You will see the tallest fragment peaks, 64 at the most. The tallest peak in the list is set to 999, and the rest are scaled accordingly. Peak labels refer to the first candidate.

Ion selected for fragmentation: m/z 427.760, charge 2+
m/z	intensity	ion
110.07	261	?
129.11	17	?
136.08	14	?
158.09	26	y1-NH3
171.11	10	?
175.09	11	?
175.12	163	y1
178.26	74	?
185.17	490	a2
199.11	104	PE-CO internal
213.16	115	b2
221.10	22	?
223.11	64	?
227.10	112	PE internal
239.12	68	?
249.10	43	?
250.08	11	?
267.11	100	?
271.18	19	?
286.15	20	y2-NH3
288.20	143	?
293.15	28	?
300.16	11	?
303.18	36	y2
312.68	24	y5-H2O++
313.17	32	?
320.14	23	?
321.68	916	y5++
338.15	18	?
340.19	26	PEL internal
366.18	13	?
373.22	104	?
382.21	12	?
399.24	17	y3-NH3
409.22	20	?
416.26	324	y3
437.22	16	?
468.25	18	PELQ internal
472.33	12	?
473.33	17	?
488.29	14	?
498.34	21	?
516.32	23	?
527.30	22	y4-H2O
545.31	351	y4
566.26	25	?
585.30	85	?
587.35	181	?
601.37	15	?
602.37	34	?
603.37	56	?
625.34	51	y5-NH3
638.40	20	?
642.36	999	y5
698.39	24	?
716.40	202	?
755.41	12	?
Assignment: LVPELQR
Probability: 0.99
Monoisotopic mass: 853.5022 Da; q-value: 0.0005; Protein's organism: Rhizobium etli; Measured neutral mass: 853.505 Da; Stretches of unproven order: L1-V2

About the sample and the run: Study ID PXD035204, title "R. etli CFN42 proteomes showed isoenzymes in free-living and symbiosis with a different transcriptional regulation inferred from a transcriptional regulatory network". Sample: Rhizobium etli CFN 42. Sample details: strain: CFN42; material: bacteroids from root nodules; setting: symbiosis with Phaseolus vulgaris; time: 18 days post-inoculation. The proteins underwent trypsin digestion. The spectra come from LTQ, and fragmentation was by HCD.